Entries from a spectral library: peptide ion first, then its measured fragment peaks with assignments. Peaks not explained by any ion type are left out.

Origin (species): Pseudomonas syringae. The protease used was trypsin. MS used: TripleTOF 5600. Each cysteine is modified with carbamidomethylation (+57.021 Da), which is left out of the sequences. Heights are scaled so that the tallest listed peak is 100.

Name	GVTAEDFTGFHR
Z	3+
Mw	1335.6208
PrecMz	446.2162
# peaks
#1 120.08	15 <immonium F>
#2 129.10	54 <a2>
#3 157.10	18 <b2>
#4 173.09	17 <internal TA>
#5 175.12	7 <y1>
#6 201.09	5 <internal AE>
#7 240.13	7 <b3-H2O>
#8 249.12	5 <internal FT>
#9 295.15	4 <y2-NH3>
#10 302.13	4 <internal TAE>
#11 312.17	15 <y2>
#12 346.14	4 <internal DFT-H2O>
#13 364.15	4 <internal DFT>
#14 394.19	10 <y10^3>
#15 417.16	11 <internal TAED>
#16 459.25	14 <y3>
#17 516.27	66 <y4>
#18 555.25	6 <b6-H2O>
#19 599.30	8 <y5-H2O>
#20 617.31	56 <y5>
#21 702.31	6 <b7-H2O>
#22 764.39	46 <y6>
#23 879.41	27 <y7>
#24 990.44	7 <y8-H2O>
#25 1008.45	25 <y8>
#26 1079.48	40 <y9>
#27 1180.53	100 <y10>
Posterior probability: 0.99

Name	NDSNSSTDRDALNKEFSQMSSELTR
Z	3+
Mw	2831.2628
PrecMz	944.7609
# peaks
#1 230.08	16 <b2>
#2 276.17	9 <y2>
#3 317.11	7 <b3>
#4 389.25	12 <y3>
#5 518.19	8 <b5>
#6 518.29	8 <y4>
#7 605.33	30 <y5>
#8 692.36	91 <y6>
#9 823.40	92 <y7>
#10 939.09	14 <p-NH3^3>
#11 996.45	8 <b18-H2O^2>
#12 1092.43	7 <b10>
#13 1158.05	6 <y20^2>
#14 1163.46	18 <b11>
#15 1193.06	7 <y21-NH3^2>
#16 1201.55	10 <y21^2>
#17 1248.54	10 <a12>
#18 1258.58	7 <y22^2>
#19 1259.54	13 <b12-NH3>
#20 1276.55	39 <b12>
#21 1390.58	29 <b13>
#22 1425.68	6 <y12-NH3>
#23 1442.69	7 <y12>
#24 1629.71	6 <b15-H2O>
#25 1647.75	9 <b15>
#26 1991.84	11 <b18-H2O>
#27 2140.93	7 <b19>
#28 2586.15	8 <y23-NH3>
#29 2832.28	100 <p>
Posterior probability: 0.99

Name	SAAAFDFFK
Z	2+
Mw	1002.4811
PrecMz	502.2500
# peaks
#1 115.09	2 <internal AA-CO>
#2 120.08	6 <immonium F>
#3 129.10	5 <y1-H2O>
#4 131.08	21 <a2>
#5 143.08	4 <internal AA>
#6 147.11	2 <y1>
#7 159.08	18 <b2>
#8 230.11	14 <b3>
#9 294.18	8 <y2>
#10 301.15	5 <b4>
#11 405.18	13 <internal AAFD>
#12 423.21	3 <y7^2>
#13 441.25	7 <y3>
#14 481.21	4 <internal AFDF>
#15 556.28	7 <y4>
#16 703.35	45 <y5>
#17 774.37	44 <y6>
#18 845.42	100 <y7>
#19 916.46	6 <y8>
Posterior probability: 0.99

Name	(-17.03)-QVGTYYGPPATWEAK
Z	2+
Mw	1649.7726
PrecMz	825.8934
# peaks
#1 136.07	12 <immonium Y>
#2 218.15	9 <y2>
#3 266.15	6 <internal PPA>
#4 268.13	4 <b3>
#5 323.17	5 <internal GPPA>
#6 329.19	4 <y3-H2O>
#7 347.19	7 <y3>
#8 351.17	78 <b4-H2O>
#9 369.18	57 <b4>
#10 384.15	6 <internal YYG>
#11 488.21	11 <internal ATWE>
#12 514.23	66 <b5-H2O>
#13 532.24	51 <b5>
#14 533.28	8 <y4>
#15 634.32	20 <y5>
#16 695.30	14 <b6>
#17 734.30	4 <b7-H2O>
#18 784.40	5 <y7-H2O>
#19 802.40	15 <y7>
#20 881.45	4 <y8-H2O>
#21 899.47	86 <y8>
#22 938.48	4 <y9-H2O>
#23 956.49	100 <y9>
#24 1101.52	5 <y10-H2O>
#25 1119.54	92 <y10>
#26 1282.61	7 <y11>
Posterior probability: 0.99